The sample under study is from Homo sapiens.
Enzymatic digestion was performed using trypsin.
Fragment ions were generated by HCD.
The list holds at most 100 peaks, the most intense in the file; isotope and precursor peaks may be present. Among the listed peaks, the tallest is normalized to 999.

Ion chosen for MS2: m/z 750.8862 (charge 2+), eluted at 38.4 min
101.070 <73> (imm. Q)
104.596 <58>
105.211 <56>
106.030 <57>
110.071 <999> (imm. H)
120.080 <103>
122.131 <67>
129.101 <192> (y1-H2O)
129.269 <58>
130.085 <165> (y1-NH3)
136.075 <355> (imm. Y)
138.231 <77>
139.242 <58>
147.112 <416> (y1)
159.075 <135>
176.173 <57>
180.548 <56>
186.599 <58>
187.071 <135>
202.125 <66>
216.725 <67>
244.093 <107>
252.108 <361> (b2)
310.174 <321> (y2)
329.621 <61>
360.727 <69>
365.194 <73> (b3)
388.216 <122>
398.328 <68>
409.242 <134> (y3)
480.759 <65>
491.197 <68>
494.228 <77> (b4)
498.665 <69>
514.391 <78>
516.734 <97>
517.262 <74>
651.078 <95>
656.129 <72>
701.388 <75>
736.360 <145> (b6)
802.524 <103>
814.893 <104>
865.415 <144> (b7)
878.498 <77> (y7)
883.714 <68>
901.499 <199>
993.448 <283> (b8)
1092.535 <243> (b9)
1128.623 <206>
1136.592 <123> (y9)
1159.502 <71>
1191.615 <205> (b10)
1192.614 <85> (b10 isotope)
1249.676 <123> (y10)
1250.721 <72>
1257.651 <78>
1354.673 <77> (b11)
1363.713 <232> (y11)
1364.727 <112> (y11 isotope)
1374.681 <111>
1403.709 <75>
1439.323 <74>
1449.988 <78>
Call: HNLEELEQVVYK
Match confidence: 99%
Runners-up: none
Monoisotopic mass: 1499.7620 Da
Explained intensity: 59%
Protein: Antiviral innate immune response receptor RIG-I (RIGI, O95786)
Residues: 444-455
Measured neutral mass: 1499.758 Da
Residues whose order the peaks leave open: none